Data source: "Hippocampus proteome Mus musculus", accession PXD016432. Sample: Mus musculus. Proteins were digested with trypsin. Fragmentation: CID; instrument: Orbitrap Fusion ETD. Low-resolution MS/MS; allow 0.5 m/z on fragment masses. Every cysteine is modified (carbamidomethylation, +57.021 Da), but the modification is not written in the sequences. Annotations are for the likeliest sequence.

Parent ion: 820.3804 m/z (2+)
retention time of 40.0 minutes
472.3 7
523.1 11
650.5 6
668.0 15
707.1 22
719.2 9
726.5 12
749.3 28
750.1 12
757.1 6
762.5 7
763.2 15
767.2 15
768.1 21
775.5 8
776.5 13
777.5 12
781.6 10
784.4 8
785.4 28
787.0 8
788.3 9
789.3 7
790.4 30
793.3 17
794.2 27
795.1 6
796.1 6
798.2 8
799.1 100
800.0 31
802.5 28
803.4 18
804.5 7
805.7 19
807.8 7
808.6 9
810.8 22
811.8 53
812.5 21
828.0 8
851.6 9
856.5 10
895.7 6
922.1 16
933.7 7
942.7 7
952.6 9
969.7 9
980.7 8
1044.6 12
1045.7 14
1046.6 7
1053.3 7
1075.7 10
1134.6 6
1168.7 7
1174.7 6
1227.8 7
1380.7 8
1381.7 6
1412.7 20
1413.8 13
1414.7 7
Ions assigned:
y7: 851.6
y8: 980.7
y10: 1174.7
y11++: 668.0
y12++: 749.3
b4: 523.1
b8: 1053.3
b11: 1380.7
b9-H2O: 1134.6
parent-H2O++: 811.8
b11 M+1: 1381.7
Sequences that fit:
1) [Carbamyl]-VYCGHEYTVNNLK (40%)